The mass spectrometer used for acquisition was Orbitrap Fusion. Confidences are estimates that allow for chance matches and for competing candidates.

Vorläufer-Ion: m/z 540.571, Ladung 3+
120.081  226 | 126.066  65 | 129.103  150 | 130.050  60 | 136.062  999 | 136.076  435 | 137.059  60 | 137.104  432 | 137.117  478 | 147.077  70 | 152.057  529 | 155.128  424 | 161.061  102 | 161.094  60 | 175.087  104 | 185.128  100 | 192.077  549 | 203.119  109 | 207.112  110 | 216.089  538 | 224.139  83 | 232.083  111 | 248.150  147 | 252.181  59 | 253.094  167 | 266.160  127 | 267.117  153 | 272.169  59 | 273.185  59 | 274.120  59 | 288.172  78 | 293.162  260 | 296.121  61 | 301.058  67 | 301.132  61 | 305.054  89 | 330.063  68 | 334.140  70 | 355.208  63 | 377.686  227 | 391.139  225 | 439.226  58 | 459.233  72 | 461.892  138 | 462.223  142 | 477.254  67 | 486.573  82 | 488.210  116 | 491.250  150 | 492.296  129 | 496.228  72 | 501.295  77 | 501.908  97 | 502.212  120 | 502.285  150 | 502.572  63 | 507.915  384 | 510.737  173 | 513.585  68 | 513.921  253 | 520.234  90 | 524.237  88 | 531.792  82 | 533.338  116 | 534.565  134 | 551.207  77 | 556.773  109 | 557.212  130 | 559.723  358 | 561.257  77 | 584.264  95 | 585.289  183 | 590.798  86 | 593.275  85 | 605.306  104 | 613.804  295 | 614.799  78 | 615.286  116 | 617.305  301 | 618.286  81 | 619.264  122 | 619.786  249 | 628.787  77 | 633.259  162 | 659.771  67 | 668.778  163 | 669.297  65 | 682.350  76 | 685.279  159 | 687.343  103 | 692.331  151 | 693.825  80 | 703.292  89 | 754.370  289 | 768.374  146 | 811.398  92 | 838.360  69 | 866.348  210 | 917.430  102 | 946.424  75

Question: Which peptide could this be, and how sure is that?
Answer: GR(+10.01)S(+79.97)PSQYHDFAEK(+8.01)
How sure: almost certain
Next best: nothing close

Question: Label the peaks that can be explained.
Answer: 120.081 = imm(F), 136.076 = imm(Y), 137.117 = y1-H2O+, 155.128 = y1+, 207.112 = b2-NH3+, 224.139 = b2+, 266.160 = y2-H2O+, 293.162 = b3-H3PO4+, 334.140 = internal DFA, 355.208 = y3+, 377.686 = y6++, 391.139 = b3+, 477.254 = b5-H3PO4+, 502.212 = b8++, 502.285 = y4+, 507.915 = precursor-H3PO4+++, 510.737 = b9-H3PO4++, 534.565 = precursor-H2O+++, 551.207 = b9-NH3++, 557.212 = b5-H2O+, 559.723 = b9++, 584.264 = b10-H3PO4++, 605.306 = b6-H3PO4+, 615.286 = y10++, 617.305 = y5+, 619.786 = b11-H3PO4++, 633.259 = b10++, 659.771 = b11-H2O++, 668.778 = b11++, 685.279 = b6-H2O+, 703.292 = b6+, 754.370 = y6+, 768.374 = b7-H3PO4+, 838.360 = a7+, 866.348 = b7+, 917.430 = y7+

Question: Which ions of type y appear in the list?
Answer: y1, y3, y4, y5, y6, y7 and y10.

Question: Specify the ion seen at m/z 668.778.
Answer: What appears at m/z 668.778 is b11++, namely the first 11 residues (GRSPSQYHDFA), charge 2+.

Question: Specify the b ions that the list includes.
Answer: b2, b3, b6, b7, b8, b9, b10 and b11.